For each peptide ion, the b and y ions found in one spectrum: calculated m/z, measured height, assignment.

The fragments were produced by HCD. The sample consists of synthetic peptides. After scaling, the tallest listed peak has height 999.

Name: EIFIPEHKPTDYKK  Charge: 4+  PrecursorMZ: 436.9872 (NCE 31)
147.113	181	y1
219.639	70	y3++
243.134	27	b2
275.208	44	y2
376.203	61	y6++
414.887	879	y10+++
438.271	147	y3
452.582	51	y11+++
508.780	295	y8++
553.298	32	y4
573.301	89	y9++
621.828	999	y10++
654.346	28	y5
678.370	26	y11++
751.398	378	y6
879.493	96	y7
1016.552	27	y8

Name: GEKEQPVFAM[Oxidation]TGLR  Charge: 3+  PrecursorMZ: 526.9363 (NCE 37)
175.119	205	y1
187.071	104	b2
286.637	95	b5++
288.203	31	y2
297.157	50	y5++
315.166	59	b3
332.676	14	y6++
335.164	116	b6++
345.224	218	y3
406.210	13	y7++
444.209	144	b4
446.272	417	y4
572.267	999	b5
593.308	304	y5
664.345	374	y6
669.320	105	b6
768.389	150	b7
811.413	708	y7
910.482	42	y8
915.457	24	b8
986.494	11	b9

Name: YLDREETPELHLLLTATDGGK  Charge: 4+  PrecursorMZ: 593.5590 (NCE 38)
147.113	325	y1
204.134	243	y2
261.156	999	y3
277.155	120	b2
376.183	407	y4
403.688	35	b6++
477.230	583	y5
548.267	447	y6
563.317	202	y11++
567.259	35	b9++
623.801	30	b10++
649.315	646	y7
677.325	66	b5
692.331	330	b11++
732.906	68	y14++
748.873	141	b12++
762.399	481	y8
805.415	98	b13++
806.368	294	b6
875.483	447	y9
907.416	106	b7
988.567	246	y10
1084.547	150	b19++
1125.626	60	y11
1133.511	177	b9
1246.595	217	b10

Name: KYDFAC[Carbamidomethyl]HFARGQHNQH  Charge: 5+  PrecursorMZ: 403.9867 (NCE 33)
156.077	999	y1
268.122	12	y4++
284.135	10	y2
292.166	11	b2
365.513	19	y9+++
398.178	22	y3
407.193	46	b3
411.199	65	y10+++
464.543	36	y11+++
474.231	20	y8++
488.222	33	y12+++
535.232	14	b8++
535.237	14	y4
537.245	32	y13+++
547.766	74	y9++
554.261	25	b4
616.295	42	y10++
625.298	10	b5
663.296	11	y5
696.310	13	y11++
731.829	13	y12++

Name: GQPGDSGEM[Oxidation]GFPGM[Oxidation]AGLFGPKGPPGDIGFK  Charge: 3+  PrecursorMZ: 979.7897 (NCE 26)
147.113	79	y1
186.087	404	b2
283.140	28	b3
294.181	58	y2
340.162	25	b4
351.203	128	y3
455.188	38	b5
464.287	476	y4
542.221	47	b6
556.809	63	y11++
585.319	109	y12++
599.242	40	b7
658.854	62	y13++
715.396	26	y14++
728.285	45	b8
743.906	52	y15++
779.425	58	y16++
852.943	31	y17++
881.453	62	y18++
887.462	124	y9
929.980	999	y19++
1003.514	85	y20++
1032.025	278	y21++
1079.410	124	b11
1105.542	153	y22++
1112.610	52	y11
1169.631	100	y12
1170.064	40	y23++
1198.574	162	y24++
1237.541	30	b26++
1242.090	142	y25++
1299.604	62	y26++
1316.700	41	y13
1328.115	40	y27++
1376.641	266	y28++

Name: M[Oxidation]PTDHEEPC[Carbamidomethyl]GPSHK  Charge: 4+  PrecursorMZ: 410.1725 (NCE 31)
147.113	190	y1
234.632	314	y4++
245.095	93	b2
263.143	183	y5++
284.172	443	y2
346.143	66	b3
364.139	80	b6++
371.204	531	y3
391.684	565	y7++
428.661	250	b7++
465.198	96	y12+++
468.257	776	y4
477.187	71	b8++
497.549	145	y13+++
525.278	999	y5
685.309	214	y6
697.294	62	y12++
782.361	268	y7
856.314	218	b7

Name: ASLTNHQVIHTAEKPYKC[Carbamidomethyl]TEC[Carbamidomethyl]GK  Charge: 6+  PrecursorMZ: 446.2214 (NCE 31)
147.113	597	y1
159.076	517	b2
204.134	387	y2
364.165	688	y3
381.504	467	y9+++
493.208	182	y4
524.578	180	y13+++
570.264	586	y14+++
571.752	999	y9++
635.800	274	y10++
640.982	181	y16+++
683.668	254	y17+++
729.354	512	y18+++
735.839	372	y12++
754.286	692	y6
786.363	674	y13++
854.893	282	y14++
882.381	298	y7
1142.497	283	y9

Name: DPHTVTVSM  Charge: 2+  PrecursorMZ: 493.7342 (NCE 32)
150.058	999	y1
213.087	404	b2
237.090	401	y2
350.146	27	b3
419.209	29	b8++
451.194	38	b4
536.275	55	y5
550.262	48	b5
651.310	81	b6
750.378	38	b7
837.410	444	b8

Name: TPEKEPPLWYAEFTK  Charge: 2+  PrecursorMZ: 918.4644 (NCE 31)
147.113	51	y1
199.108	159	b2
248.160	102	y2
328.150	165	b3
395.229	123	y3
456.245	272	b4
524.271	70	y4
539.782	18	b9++
577.798	8	y9++
585.288	573	b5
595.309	108	y5
621.314	29	b10++
626.324	157	y10++
656.832	39	b11++
682.341	27	b6
721.354	32	b12++
754.893	48	y12++
758.372	115	y6
794.888	10	b13++
819.414	27	y13++
845.412	9	b14++
867.940	59	y14++
892.477	22	b8
944.451	69	y7
1057.535	21	y8
1078.557	39	b9
1154.588	104	y9
1241.620	17	b10
1251.641	999	y10
1312.657	15	b11
1380.683	140	y11
1441.700	18	b12
1508.778	46	y12
1588.768	12	b13
1637.821	27	y13
1689.816	6	b14

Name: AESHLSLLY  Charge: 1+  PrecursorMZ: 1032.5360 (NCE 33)
201.087	27	b2
288.119	21	b3
295.165	27	y2
425.178	999	b4
538.262	884	b5
625.294	839	b6
738.378	573	b7
745.424	62	y6
832.456	35	y7
851.462	341	b8

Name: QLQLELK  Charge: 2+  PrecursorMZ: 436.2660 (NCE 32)
147.113	758	y1
242.150	238	b2
251.665	3	y4++
260.197	999	y2
315.695	13	y5++
370.208	35	b3
372.237	38	y6++
389.239	236	y3
483.293	8	b4
502.324	581	y4
630.382	256	y5
725.419	17	b6
743.466	73	y6

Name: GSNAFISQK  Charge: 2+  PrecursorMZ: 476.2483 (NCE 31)
145.061	208	b2
147.113	533	y1
259.104	226	b3
275.171	137	y2
330.141	239	b4
362.203	960	y3
475.287	778	y4
477.209	58	b5
590.293	51	b6
622.356	999	y5
693.393	542	y6
807.436	370	y7